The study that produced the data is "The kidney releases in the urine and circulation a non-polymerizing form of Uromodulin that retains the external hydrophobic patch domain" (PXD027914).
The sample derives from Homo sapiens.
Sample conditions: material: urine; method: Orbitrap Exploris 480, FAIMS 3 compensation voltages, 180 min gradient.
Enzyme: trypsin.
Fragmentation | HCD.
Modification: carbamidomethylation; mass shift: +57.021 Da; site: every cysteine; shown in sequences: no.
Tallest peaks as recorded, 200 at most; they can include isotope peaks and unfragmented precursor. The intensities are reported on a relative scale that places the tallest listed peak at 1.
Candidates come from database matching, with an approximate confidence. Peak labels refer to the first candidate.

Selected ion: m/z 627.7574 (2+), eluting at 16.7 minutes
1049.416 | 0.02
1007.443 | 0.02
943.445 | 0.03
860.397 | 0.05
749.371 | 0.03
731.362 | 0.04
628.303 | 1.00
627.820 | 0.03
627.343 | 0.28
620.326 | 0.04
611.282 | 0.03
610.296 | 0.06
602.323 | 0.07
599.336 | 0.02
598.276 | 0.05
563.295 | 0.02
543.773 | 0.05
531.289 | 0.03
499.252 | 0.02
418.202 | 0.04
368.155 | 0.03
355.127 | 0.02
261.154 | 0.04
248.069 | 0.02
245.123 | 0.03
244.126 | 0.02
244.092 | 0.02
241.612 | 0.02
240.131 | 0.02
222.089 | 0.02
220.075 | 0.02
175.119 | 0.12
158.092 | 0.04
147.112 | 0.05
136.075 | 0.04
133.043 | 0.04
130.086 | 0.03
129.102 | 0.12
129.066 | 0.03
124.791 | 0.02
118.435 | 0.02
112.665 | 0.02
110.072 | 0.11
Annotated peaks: y1 = 175.119 | y3 = 418.202 | y4 = 531.289 | y5 = 602.323 | y6 = 731.362 | y7 = 860.397 | y8 = 1007.443 | b2 = 248.069 | y1-NH3 = 158.092 | y8-CH4SO = 943.445 | a1 = 133.043 | a2 = 220.075
Rank 1: CSM[Oxidation]EEAINER - 99%
Mods: oxidation on M3
Formula: C47H79N15O21S2
Calculated monoisotopic mass: 1253.5016 Da
Mass error: -1.1 ppm
Cleavages seen: 7 of 9
Source protein: Resistin (RETN, Q9HD89)
Position in protein: 22-31
Taxon: Homo sapiens
Precursor neutral mass: 1253.500 Da
Order not shown by the fragments: C1-S2, N8-E9